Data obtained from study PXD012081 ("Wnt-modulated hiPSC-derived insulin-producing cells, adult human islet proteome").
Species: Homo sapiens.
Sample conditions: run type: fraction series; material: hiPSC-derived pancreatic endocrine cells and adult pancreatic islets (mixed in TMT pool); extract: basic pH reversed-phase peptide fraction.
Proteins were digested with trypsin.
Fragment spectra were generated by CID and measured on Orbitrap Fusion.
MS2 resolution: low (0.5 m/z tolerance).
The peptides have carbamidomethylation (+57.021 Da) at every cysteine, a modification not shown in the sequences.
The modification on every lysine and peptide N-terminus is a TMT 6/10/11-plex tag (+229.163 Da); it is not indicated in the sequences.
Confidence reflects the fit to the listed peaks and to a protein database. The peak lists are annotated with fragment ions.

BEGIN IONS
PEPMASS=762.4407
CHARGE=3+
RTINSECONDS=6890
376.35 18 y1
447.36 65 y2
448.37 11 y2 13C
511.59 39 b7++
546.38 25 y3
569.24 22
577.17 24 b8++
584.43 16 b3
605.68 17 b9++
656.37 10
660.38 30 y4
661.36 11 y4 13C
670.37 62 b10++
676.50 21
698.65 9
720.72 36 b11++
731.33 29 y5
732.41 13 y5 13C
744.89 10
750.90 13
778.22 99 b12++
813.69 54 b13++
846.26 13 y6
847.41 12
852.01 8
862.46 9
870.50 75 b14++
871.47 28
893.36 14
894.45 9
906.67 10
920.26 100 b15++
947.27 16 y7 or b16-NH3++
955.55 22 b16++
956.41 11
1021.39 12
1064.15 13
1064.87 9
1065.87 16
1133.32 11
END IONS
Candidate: RVVPLVQMGETDANVAK
Est. probability: 99%
Precursor error: +1.0 ppm; Cleavages seen: 11 of 16; Neutral mass: 2284.300 Da; Order not shown by the fragments: R1-V3, P4-Q7